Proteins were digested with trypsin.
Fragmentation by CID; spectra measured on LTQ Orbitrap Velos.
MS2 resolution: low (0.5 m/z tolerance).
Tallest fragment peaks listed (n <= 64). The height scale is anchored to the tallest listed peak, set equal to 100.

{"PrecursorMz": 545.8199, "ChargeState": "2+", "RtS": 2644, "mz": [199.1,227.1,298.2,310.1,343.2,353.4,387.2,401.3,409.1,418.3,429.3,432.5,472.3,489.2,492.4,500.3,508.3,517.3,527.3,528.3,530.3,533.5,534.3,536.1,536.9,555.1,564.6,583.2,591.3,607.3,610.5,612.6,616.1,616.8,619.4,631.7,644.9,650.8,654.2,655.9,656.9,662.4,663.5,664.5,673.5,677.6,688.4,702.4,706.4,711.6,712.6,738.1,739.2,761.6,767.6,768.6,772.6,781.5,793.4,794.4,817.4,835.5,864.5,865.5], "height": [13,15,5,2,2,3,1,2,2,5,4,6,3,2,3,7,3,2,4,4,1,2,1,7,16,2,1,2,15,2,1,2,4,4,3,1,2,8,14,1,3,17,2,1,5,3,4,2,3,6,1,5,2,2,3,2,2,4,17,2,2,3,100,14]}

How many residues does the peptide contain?
Number of residues: 10.

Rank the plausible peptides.
LIAMAPAIYK
Certainty: 99%
Other contenders: none

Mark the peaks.
199.1 -> a2, 227.1 -> b2, 298.2 -> b3, 429.3 -> b4, 472.3 -> a5, 500.3 -> b5, 536.9 -> precursor-H2O^2+, 591.3 -> y5, 662.4 -> y6, 663.5 -> y6 13C, 781.5 -> b8, 793.4 -> y7, 794.4 -> y7 13C, 864.5 -> y8, 865.5 -> y8 13C

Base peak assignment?
Peak m/z 864.5 -> y8: the last 8 residues (AMAPAIYK), charge 1+.